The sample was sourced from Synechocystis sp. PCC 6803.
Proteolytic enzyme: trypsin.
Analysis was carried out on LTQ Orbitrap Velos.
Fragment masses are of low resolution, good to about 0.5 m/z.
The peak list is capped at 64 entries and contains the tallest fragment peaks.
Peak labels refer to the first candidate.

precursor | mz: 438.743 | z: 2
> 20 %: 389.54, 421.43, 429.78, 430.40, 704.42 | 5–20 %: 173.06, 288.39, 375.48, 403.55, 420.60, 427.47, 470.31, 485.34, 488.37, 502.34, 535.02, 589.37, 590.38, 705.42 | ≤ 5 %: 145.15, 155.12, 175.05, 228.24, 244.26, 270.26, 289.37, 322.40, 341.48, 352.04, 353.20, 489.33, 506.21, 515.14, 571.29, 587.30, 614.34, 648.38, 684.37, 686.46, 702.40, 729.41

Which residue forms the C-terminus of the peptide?
Residue: arginine (R).

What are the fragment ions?
175.05 -> y1 +R; 288.39 -> y2 +I; 389.54 -> y3 +T; 502.34 -> y4 +L; 704.42 -> y6 +DS; 403.55 -> y7 2+ +T; 173.06 -> b2 +AT; 488.37 -> b5 +DSL; 702.40 -> b7 +TI; 485.34 -> y4-NH3; 686.46 -> y6-H2O; 470.31 -> b5-H2O; 145.15 -> a2; 589.37 -> y5 or b6; 429.78 -> precursor-H2O 2+; 489.33 -> b5 isotope; 705.42 -> y6 isotope

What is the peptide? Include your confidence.
  ATDSLTIR	near certain